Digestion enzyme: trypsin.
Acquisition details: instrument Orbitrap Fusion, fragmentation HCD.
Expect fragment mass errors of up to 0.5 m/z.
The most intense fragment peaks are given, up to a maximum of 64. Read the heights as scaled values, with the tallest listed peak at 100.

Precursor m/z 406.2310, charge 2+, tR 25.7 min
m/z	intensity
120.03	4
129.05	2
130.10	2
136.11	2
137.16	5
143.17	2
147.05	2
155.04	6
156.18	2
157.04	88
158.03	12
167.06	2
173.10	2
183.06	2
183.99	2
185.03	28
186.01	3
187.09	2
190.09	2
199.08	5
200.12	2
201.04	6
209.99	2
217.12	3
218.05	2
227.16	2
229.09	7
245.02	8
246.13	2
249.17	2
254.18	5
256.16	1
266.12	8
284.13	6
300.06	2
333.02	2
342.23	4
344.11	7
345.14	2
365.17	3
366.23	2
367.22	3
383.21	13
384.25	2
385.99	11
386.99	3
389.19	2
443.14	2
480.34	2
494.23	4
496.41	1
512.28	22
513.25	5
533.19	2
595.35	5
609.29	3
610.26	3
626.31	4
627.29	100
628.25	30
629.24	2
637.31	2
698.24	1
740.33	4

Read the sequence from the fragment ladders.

The precursor at m/z 406.2310, charge 2+, has a neutral mass of 810.447 Da.

y-ion series, C-terminus onward, starting at 19.018 (water plus a proton):
y2 284.13: +265.11 = a gap consistent with H + K/Q
y3 383.21: +99.08 = V
y4 512.28: +129.07 = E
y5 627.29: +115.01 = D
y6 740.33: +113.04 = L/I
MH+ minus the last y ion: 71.12 = A

These steps get as far as ALDEV[265.11], leaving the gaps open. L stands for leucine or isoleucine, which have the same mass.

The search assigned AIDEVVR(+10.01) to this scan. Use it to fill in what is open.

265.11: VR(+10.01), 265.178 by calculation
The peptide's calculated mass is 810.447 Da.

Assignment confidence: secure, 99%
Peaks accounted for:
* 157.04 = a2
* 185.03 = y1 or b2
* 266.12 = y2-H2O
* 284.13 = y2
* 300.06 = b3
* 365.17 = y3-H2O
* 383.21 = y3
* 384.25 = y3 isotope
* 494.23 = y4-H2O
* 512.28 = y4
* 513.25 = y4 isotope
* 627.29 = y5
* 628.25 = y5 isotope
* 740.33 = y6